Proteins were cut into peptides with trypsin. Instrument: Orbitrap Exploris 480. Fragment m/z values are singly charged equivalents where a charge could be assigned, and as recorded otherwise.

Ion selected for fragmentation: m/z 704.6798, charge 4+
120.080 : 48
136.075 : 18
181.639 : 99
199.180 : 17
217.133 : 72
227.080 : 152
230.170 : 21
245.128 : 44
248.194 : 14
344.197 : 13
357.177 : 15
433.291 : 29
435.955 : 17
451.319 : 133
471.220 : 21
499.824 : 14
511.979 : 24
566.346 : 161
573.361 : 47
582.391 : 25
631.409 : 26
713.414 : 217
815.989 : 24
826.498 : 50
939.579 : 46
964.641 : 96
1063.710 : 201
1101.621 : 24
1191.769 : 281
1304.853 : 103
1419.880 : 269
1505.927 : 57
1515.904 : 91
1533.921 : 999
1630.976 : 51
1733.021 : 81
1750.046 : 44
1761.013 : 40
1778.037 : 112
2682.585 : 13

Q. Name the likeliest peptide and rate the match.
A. (+304.21)-K(+304.21)QVVQLDNPFVLLFDK(+304.21), 99%

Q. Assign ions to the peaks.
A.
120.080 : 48 imm. F
136.075 : 18 none
181.639 : 99 none
199.180 : 17 none
217.133 : 72 int. PF-28
227.080 : 152 none
230.170 : 21 none
245.128 : 44 int. PF
248.194 : 14 none
344.197 : 13 int. PFV
357.177 : 15 int. QLD
433.291 : 29 b2^2+
435.955 : 17 none
451.319 : 133 y1
471.220 : 21 int. QLDN
499.824 : 14 none
511.979 : 24 none
566.346 : 161 y2
573.361 : 47 none
582.391 : 25 none
631.409 : 26 none
713.414 : 217 y3
815.989 : 24 b9^2+
826.498 : 50 y4
939.579 : 46 y5
964.641 : 96 b3
1063.710 : 201 b4
1101.621 : 24 none
1191.769 : 281 b5
1304.853 : 103 b6
1419.880 : 269 b7
1505.927 : 57 a8
1515.904 : 91 b8-18
1533.921 : 999 b8
1630.976 : 51 b9
1733.021 : 81 none
1750.046 : 44 a10
1761.013 : 40 b10-17
1778.037 : 112 b10
2682.585 : 13 none

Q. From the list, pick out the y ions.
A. y1, y2, y3, y4 and y5.